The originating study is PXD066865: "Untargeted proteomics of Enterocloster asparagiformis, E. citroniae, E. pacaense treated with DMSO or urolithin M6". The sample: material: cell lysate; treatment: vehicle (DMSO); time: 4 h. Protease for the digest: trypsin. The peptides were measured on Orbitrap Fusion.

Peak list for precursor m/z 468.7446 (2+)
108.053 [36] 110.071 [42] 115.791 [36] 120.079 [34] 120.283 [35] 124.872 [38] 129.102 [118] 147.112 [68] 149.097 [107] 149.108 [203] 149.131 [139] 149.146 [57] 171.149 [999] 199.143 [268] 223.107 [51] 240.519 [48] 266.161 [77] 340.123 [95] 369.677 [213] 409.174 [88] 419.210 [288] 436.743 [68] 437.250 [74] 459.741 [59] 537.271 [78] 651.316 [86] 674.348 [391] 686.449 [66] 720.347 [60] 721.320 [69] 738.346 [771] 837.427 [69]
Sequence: VVSNKM(+15.99)DK
Confidence: 99%
Calculated monoisotopic mass: 935.4746 Da | Precursor error: +0.0 ppm | Cleavages seen: 6 of 7 | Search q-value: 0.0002 | Residues whose order the peaks leave open: M6-D7
Assignments:
108.053 [36] [none] 110.071 [42] [none] 115.791 [36] [none] 120.079 [34] [none] 120.283 [35] [none] 124.872 [38] [none] 129.102 [118] [y1-H2O] 147.112 [68] [y1] 149.097 [107] [none] 149.108 [203] [none] 149.131 [139] [none] 149.146 [57] [none] 171.149 [999] [a2] 199.143 [268] [b2] 223.107 [51] [none] 240.519 [48] [none] 266.161 [77] [none] 340.123 [95] [none] 369.677 [213] [y6++] 409.174 [88] [y3] 419.210 [288] [y7++] 436.743 [68] [parent-CH4SO++] 437.250 [74] [none] 459.741 [59] [parent-H2O++] 537.271 [78] [y4] 651.316 [86] [y5] 674.348 [391] [y6-CH4SO] 686.449 [66] [none] 720.347 [60] [y6-H2O] 721.320 [69] [y6-NH3] 738.346 [771] [y6] 837.427 [69] [y7]